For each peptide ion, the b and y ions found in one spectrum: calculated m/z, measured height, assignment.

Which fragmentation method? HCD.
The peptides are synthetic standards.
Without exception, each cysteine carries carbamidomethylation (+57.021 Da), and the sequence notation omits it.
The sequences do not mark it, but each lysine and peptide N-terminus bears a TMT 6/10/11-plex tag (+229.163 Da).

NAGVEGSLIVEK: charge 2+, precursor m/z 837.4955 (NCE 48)
{957.520, 2.0} [b_8]
{844.436, 14.0} [b_7]
{757.404, 18.0} [b_6]
{717.471, 1.0} [y_4]
{700.383, 18.0} [b_5]
{604.387, 4.0} [y_3]
{571.340, 26.0} [b_4]
{505.318, 7.0} [y_2]
{472.272, 85.0} [b_3]
{415.250, 49.0} [b_2]
{376.276, 18.0} [y_1]
{344.213, 100.0} [b_1]

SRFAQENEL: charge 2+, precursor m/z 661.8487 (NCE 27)
{1062.553, 2.0} [b_7]
{948.510, 3.0} [b_6]
{819.467, 2.0} [b_5]
{691.409, 3.0} [b_4]
{632.289, 2.0} [y_5]
{620.372, 1.0} [b_3]
{596.301, 100.0} [b_8²⁺]
{531.780, 19.0} [b_7²⁺]
{474.759, 26.0} [b_6²⁺]
{473.303, 4.0} [b_2]
{410.237, 6.0} [b_5²⁺]
{375.187, 4.0} [y_3]
{346.208, 2.0} [b_4²⁺]
{317.202, 2.0} [b_1]
{261.145, 2.0} [y_2]
{132.102, 2.0} [y_1]

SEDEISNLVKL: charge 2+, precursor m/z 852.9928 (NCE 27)
{1388.783, 3.0} [y_10]
{1259.741, 5.0} [y_9]
{1216.626, 13.0} [b_9]
{1144.714, 27.0} [y_8]
{1117.557, 11.0} [b_8]
{1015.671, 10.0} [y_7]
{1004.473, 6.0} [b_7]
{902.587, 20.0} [y_6]
{890.430, 8.0} [b_6]
{815.555, 9.0} [y_5]
{803.398, 20.0} [b_5]
{787.445, 100.0} [b_10²⁺]
{701.512, 7.0} [y_4]
{690.314, 20.0} [b_4]
{588.428, 16.0} [y_3]
{561.272, 70.0} [b_3]
{489.360, 44.0} [y_2]
{446.245, 15.0} [b_2]
{317.202, 11.0} [b_1]

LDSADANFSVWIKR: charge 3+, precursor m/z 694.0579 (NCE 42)
{1464.816, 3.0} [y_10]
{1349.789, 5.0} [y_9]
{1278.752, 5.0} [y_8]
{1249.626, 4.0} [b_10]
{1164.709, 7.0} [y_7]
{1150.558, 7.0} [b_9]
{1063.526, 6.0} [b_8]
{1017.641, 13.0} [y_6]
{953.527, 7.0} [b_13²⁺]
{930.609, 8.0} [y_5]
{916.457, 41.0} [b_7]
{869.460, 5.0} [y_13²⁺]
{831.540, 18.0} [y_4]
{811.946, 10.0} [y_12²⁺]
{802.414, 35.0} [b_6]
{732.912, 4.0} [y_10²⁺]
{731.377, 100.0} [b_5]
{675.398, 33.0} [y_9²⁺]
{645.461, 9.0} [y_3]
{639.880, 3.0} [y_8²⁺]
{616.350, 28.0} [b_4]
{582.858, 8.0} [y_7²⁺]
{545.313, 28.0} [b_3]
{532.377, 11.0} [y_2]
{509.324, 7.0} [y_6²⁺]
{465.808, 4.0} [y_5²⁺]
{458.281, 77.0} [b_2]
{416.274, 10.0} [y_4²⁺]
{343.254, 37.0} [b_1]
{323.234, 4.0} [y_3²⁺]
{266.692, 4.0} [y_2²⁺]
{175.119, 78.0} [y_1]